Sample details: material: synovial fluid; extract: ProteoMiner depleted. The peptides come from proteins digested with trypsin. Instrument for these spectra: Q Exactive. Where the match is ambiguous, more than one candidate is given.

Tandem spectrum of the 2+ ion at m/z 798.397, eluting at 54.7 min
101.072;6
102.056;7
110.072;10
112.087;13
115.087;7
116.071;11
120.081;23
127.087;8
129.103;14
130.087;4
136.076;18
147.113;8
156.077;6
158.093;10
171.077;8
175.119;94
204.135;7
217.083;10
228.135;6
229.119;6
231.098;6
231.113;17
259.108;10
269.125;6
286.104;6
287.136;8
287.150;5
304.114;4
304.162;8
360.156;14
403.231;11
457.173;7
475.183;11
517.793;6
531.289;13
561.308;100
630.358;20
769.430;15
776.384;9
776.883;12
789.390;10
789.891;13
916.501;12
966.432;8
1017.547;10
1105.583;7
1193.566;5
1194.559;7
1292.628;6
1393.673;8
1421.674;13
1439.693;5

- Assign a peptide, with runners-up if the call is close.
  [Gln->pyro-Glu]-QFTDSTFRVQVER (secure, 99%)

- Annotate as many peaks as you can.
  175.119 (y1), 304.162 (y2), 403.231 (y3), 531.289 (y4), 630.358 (y5), 517.793 (y8(2+)), 561.308 (y9(2+)), 259.108 (b2), 360.156 (b3), 475.183 (b4), 966.432 (b8), 1193.566 (b10), 1292.628 (b11), 1421.674 (b12), 158.093 (y1-NH3), 287.136 (y2-NH3), 769.430 (y6-NH3), 916.501 (y7-NH3), 1017.547 (y8-NH3), 457.173 (b4-H2O), 231.113 (a2), 1393.673 (a12), 789.390 (precursor-H2O(2+)), 217.083 (internal-TD), 228.135 (internal-VQ), 229.119 (internal-VE), 286.104 (internal-TDS-H2O), 304.114 (internal-TDS), 101.072 (Imm-Q), 102.056 (Imm-E), 112.087 (Imm-R-NH3), 120.081 (Imm-F), 789.891 (precursor-H2O(2+) isotope), 1194.559 (b10 isotope)

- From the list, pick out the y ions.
  y1, y2, y3, y4, y5, y8 and y9.

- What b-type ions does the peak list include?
  b2, b3, b4, b8, b10, b11 and b12.

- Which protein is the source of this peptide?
  Ceruloplasmin (CP, F6PQ46), residues 786 to 798.